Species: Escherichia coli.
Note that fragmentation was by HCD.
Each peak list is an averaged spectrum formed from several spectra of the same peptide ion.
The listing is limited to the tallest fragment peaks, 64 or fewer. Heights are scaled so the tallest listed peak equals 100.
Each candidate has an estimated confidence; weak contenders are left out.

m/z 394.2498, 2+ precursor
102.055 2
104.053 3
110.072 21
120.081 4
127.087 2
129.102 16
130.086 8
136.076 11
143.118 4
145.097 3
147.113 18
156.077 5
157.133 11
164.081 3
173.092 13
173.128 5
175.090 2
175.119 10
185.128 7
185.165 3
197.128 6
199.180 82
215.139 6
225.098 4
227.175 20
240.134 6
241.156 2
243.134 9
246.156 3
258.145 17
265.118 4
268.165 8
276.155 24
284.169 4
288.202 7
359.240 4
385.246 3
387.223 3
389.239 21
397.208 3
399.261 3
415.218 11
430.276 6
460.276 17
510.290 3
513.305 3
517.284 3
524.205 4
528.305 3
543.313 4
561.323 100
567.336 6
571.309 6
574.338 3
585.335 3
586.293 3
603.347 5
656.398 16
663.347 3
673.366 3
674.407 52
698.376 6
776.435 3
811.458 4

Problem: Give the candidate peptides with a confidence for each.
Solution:
* ILTALEK, probability 0.99

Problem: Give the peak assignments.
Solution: 102.055 (E immonium), 129.102 (y1-18), 130.086 (y1-17), 145.097 (internal TA-28), 147.113 (y1), 157.133 (internal AL-28), 173.092 (internal TA), 185.128 (internal AL), 197.128 (internal LT-18), 199.180 (a2), 215.139 (internal LT), 227.175 (b2), 243.134 (internal LE), 258.145 (y2-18), 276.155 (y2), 385.246 (parent-18(2+)), 389.239 (y3), 399.261 (b4), 415.218 (internal TALE), 460.276 (y4), 543.313 (y5-18), 561.323 (y5), 656.398 (y6-18), 674.407 (y6)

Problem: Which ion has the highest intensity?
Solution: That peak, m/z 561.323, is y5: the last 5 residues (TALEK), charge 1+.

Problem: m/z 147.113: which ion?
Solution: Ion y1 is the peak at m/z 147.113: the last residue (K), charge 1+.

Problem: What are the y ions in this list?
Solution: y1, y2, y3, y4, y5 and y6.

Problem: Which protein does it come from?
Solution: Probable hypoxanthine oxidase XdhD (xdhD, Q46814), residues 949 to 955.